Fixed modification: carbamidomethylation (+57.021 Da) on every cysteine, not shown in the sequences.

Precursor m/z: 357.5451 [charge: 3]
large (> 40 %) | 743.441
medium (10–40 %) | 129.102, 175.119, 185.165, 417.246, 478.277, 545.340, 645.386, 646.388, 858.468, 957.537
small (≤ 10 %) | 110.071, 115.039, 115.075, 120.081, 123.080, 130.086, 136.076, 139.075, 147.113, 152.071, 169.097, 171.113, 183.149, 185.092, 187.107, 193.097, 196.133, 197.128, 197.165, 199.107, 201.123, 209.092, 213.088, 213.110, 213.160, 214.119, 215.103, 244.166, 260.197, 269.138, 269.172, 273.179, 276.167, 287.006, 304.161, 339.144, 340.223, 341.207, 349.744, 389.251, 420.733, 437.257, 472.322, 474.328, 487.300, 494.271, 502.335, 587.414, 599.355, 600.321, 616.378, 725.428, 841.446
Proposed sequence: LVDPTKIER, 0.99
Modified residues: none
Elemental formula: C47H83N13O15
Bonds covered: 8 of 8
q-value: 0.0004
Residues the ladder does not order: none
What each peak is: 171.11 (internal-PT-CO); 175.12 (y1); 185.09 (internal-DP-CO); 185.17 (a2); 187.11 (internal-VD-CO); 199.11 (internal-PT); 213.09 (internal-DP); 213.16 (b2); 215.10 (internal-VD); 304.16 (y2); 417.25 (y3); 420.73 (y7-H2O++); 545.34 (y4); 646.39 (y5); 725.43 (y6-H2O); 743.44 (y6); 841.45 (y7-NH3); 858.47 (y7); 957.54 (y8)

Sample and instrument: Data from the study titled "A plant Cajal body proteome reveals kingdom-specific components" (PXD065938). This sample is of Nicotiana benthamiana origin. Recorded for this sample: material: leaf nuclear fractions and isolated Cajal bodies; extract: fluorescence-activated sorted nuclei and particles, crosslink reversed; method: label-free, Orbitrap Exploris 480, top20 HCD; pooled peak list. Proteins were digested with trypsin. Fragment peaks have been charge-reduced to 1+ wherever their charge could be determined.